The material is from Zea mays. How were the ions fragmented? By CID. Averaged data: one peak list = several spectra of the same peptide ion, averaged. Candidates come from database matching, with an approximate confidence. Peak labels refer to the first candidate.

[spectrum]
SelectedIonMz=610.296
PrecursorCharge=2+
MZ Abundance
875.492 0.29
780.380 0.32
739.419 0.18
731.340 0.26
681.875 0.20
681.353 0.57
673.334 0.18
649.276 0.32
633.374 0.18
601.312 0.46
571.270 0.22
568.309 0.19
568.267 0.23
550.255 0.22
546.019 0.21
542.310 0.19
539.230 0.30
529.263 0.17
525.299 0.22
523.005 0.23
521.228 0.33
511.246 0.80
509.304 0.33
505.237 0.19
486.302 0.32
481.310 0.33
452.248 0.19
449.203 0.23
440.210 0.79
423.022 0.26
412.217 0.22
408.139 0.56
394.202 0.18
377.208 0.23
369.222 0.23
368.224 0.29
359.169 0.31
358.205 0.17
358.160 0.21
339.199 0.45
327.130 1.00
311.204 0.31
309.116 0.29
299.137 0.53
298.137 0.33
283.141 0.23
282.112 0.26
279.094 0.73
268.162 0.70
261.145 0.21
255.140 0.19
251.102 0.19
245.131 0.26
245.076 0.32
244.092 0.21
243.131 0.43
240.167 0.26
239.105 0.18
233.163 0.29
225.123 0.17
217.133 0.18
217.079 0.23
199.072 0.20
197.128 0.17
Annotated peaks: b4 (327.130) | b6 (511.246) | b5 (440.210) | internal PGI (268.162) | b8 (681.353) | internal YDE (408.139) | a4 (299.137) | internal PGIA (339.199) | y2-H2O (243.131) | internal PGIAGL (509.304) | y4-H2O (521.228) | y7 (780.380) | y4 (539.230) | b4-H2O (309.116) | internal GLYD (449.203) | b7 (568.267) | a5 (412.217) | b7-H2O (550.255) | y2 (261.145) | y3-H2O (358.160)
ID: GDPGIAGLYDEL 0.99
Modified residues: none
Chemical formula: C54H82N12O20
Calculated monoisotopic mass: 1218.5768 Da
Share of listed intensity explained: 44%
Backbone bonds with an ion: 6 of 11
From protein: Phosphoenolpyruvate carboxylase 1 (PEP1, P04711)
Order not fixed by the main ion series: G1-G4, Y9-D10, E11-L12